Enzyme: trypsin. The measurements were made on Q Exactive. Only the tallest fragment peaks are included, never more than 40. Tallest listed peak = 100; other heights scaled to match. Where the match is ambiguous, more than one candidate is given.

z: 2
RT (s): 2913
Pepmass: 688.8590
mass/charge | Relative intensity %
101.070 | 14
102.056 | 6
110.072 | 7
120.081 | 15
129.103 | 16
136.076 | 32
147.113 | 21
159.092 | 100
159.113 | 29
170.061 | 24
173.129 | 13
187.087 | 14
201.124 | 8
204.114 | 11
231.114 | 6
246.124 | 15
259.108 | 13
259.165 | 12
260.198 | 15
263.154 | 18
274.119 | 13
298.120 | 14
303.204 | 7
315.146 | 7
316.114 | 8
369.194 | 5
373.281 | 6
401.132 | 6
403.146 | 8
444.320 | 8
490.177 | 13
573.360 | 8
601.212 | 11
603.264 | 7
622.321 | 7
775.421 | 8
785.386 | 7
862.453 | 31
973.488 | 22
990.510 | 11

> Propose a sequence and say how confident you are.
ISWQSSDEAIIK [0.99]

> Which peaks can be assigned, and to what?
101.070 is Imm-Q, 102.056 is Imm-E, 129.103 is y1-H2O, 147.113 is y1, 159.092 is Imm-W, 173.129 is a2, 201.124 is b2, 246.124 is int SW-CO, 260.198 is y2, 274.119 is int SW, 315.146 is int WQ, 316.114 is int DEA, 369.194 is b3-H2O, 373.281 is y3, 403.146 is int SDEA, 444.320 is y4, 573.360 is y5, 775.421 is y7, 862.453 is y8, 973.488 is y9-NH3, 990.510 is y9

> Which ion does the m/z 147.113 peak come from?
m/z 147.113 is labelled y1, which refers to the last residue (K), charge 1+.

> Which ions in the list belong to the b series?
b2.

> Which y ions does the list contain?
y1, y2, y3, y4, y5, y7, y8 and y9.